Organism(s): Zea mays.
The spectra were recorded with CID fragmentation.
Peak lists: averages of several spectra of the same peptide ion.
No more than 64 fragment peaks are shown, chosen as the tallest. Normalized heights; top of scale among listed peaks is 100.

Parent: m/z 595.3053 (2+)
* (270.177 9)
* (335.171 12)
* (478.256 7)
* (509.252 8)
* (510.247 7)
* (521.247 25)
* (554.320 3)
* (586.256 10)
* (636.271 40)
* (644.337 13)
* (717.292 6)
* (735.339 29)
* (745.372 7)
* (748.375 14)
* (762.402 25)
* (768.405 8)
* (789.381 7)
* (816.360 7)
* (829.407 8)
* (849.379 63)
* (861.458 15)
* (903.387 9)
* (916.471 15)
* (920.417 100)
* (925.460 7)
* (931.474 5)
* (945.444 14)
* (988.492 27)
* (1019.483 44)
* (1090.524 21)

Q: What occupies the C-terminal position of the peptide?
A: K (lysine).

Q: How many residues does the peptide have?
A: Peptide length = 11 residues.

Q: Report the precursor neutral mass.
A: 1188.596 Da; that is (m/z − 1.00728) times 2.

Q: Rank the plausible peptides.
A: VAVANVDWMGK [0.99]

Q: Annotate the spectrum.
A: 270.177: b3, 335.171: y3, 510.247: y9^2+, 521.247: y4, 554.320: b6, 636.271: y5, 735.339: y6, 849.379: y7, 903.387: y8-NH3, 920.417: y8, 1019.483: y9, 1090.524: y10